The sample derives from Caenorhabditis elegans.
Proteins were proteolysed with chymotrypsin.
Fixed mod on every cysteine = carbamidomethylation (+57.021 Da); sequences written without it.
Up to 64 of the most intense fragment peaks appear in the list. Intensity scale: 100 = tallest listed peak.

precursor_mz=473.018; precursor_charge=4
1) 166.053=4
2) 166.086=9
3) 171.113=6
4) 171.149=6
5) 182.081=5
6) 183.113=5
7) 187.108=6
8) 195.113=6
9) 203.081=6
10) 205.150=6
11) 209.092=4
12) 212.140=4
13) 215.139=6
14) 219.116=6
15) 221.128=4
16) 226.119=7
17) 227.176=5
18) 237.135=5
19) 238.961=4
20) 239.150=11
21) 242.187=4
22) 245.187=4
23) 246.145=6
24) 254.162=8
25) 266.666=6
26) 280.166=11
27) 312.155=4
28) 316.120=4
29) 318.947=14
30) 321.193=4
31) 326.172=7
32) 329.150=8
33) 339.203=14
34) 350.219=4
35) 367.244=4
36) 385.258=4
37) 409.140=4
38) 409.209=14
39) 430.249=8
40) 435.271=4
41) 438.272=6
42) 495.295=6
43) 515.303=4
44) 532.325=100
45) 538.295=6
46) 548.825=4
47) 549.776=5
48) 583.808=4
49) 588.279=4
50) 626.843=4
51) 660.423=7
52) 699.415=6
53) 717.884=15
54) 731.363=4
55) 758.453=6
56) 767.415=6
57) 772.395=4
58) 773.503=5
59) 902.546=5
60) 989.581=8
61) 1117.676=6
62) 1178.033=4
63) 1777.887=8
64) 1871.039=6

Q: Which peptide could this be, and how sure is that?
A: QKVVDSDKSELKPRLF, probability 99%

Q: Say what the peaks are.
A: 166.086: y1; 239.150: b2-H2O; 242.187: internal-LK; 254.162: internal-PR; 266.666: y4 2+; 339.203: b3-NH3; 367.244: internal-PRL; 435.271: y3; 438.272: b4-NH3; 495.295: y8 2+; 515.303: y4-NH3; 532.325: y4; 549.776: b10-H2O 2+; 660.423: y5; 717.884: y12 2+; 767.415: y13 2+; 773.503: y6; 902.546: y7; 989.581: y8; 1117.676: y9